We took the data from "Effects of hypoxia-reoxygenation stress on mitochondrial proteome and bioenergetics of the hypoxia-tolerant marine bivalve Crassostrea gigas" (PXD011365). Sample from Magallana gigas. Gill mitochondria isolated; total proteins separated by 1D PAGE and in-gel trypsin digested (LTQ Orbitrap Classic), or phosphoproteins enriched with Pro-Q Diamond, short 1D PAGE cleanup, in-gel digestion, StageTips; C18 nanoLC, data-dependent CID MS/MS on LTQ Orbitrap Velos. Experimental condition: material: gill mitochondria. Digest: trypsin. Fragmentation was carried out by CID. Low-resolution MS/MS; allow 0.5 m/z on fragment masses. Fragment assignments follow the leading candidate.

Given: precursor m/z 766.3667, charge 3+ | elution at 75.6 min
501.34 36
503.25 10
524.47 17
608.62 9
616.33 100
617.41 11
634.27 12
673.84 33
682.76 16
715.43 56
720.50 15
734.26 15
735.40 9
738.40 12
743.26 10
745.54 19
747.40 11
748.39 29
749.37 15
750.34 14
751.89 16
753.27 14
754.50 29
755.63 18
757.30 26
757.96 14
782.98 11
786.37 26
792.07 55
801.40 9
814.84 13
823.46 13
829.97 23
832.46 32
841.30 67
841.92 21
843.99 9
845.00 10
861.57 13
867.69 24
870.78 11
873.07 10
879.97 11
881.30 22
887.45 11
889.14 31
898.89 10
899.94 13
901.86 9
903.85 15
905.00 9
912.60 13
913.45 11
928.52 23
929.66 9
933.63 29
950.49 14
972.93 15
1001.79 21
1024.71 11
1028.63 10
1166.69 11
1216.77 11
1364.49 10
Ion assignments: y5 501.34; y6 +D 616.33; y7 +V 715.43; y8 +A 786.37; y9 +F 933.63; y17 2+ 832.46; y18 2+ +I 889.14; b5 634.27; b13 2+ 682.76; b15 2+ +FA 792.07; b16 2+ +V 841.30; b17 2+ +D 898.89; y10-H2O 1028.63; b4-H2O 503.25; b13-H2O 2+ 673.84; b14-H2O 2+ 747.40; b20-H2O 2+ 1024.71; y6 13C 617.41
Peptide candidates: {"EYDIIGDDAATSLFAVDPTAGR": "high"}
Formula: C100H153N25O37
Precursor error: -3.3 ppm
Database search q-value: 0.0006
Neutral mass: 2296.078 Da